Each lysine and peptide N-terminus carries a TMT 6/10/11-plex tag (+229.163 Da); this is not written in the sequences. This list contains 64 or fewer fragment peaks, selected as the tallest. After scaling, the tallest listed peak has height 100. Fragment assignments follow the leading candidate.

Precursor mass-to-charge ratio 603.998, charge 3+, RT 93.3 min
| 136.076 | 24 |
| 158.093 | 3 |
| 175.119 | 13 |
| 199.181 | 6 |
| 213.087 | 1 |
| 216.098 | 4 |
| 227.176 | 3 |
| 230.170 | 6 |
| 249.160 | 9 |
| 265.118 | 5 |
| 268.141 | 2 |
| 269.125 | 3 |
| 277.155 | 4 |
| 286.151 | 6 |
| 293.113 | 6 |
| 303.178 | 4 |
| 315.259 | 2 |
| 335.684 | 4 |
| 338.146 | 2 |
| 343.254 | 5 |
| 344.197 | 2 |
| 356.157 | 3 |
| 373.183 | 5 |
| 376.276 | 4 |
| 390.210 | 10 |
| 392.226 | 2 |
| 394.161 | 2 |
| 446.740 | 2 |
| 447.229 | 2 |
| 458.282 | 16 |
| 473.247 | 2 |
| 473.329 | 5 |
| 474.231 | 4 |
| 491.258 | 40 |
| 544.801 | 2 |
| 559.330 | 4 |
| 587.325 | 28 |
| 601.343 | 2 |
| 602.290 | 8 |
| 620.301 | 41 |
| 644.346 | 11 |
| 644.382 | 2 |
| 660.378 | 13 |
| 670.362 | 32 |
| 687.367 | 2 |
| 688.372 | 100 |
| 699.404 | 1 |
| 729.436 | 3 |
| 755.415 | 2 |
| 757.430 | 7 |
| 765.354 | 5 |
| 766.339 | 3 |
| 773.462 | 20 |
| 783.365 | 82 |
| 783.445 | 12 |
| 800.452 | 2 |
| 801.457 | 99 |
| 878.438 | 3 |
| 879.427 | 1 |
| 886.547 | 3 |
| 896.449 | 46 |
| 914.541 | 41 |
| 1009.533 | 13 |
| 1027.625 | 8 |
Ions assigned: 175.119 = y1, 303.178 = y2, 390.210 = y3, 491.258 = y4, 620.301 = y5, 783.365 = y6, 896.449 = y7, 1009.533 = y8, 343.254 = b1, 458.282 = b2, 587.325 = b3, 688.372 = b4, 801.457 = b5, 914.541 = b6, 1027.625 = b7, 158.093 = y1-17, 286.151 = y2-17, 373.183 = y3-17, 473.247 = y4-18, 474.231 = y4-17, 602.290 = y5-18, 765.354 = y6-18, 766.339 = y6-17, 878.438 = y7-18, 879.427 = y7-17, 670.362 = b4-18, 783.445 = b5-18, 315.259 = a1, 559.330 = a3, 660.378 = a4, 773.462 = a5, 886.547 = a6, 199.181 = internal-II-28, 216.098 = internal-SQ, 227.176 = internal-II, 249.160 = internal-LY-28, 265.118 = internal-YE-28, 277.155 = internal-LY, 293.113 = internal-YE, 394.161 = internal-YET, 136.076 = Y immonium, 230.170 = cleaved tag
Plausible peptides:
- LDETIILYETSQR, 99%
Modifications: only the fixed ones | Theoretical neutral mass: 1808.9723 Da | Bond coverage: 12 of 12 | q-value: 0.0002 | Source protein: Paramyosin, long form (Prm, P35415) | Residues: 389-401 | Neutral mass: 1808.972 Da

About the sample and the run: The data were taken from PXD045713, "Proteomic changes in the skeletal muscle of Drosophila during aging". The biological source of the sample is Drosophila melanogaster. Experimental condition: run type: fraction series; strain: w1118; material: thorax (skeletal muscle), male; mixed conditions: age 1 week and 8 weeks; fraction: 15. The enzyme used for digestion was trypsin. Instrument: Orbitrap Fusion (fragmentation by HCD).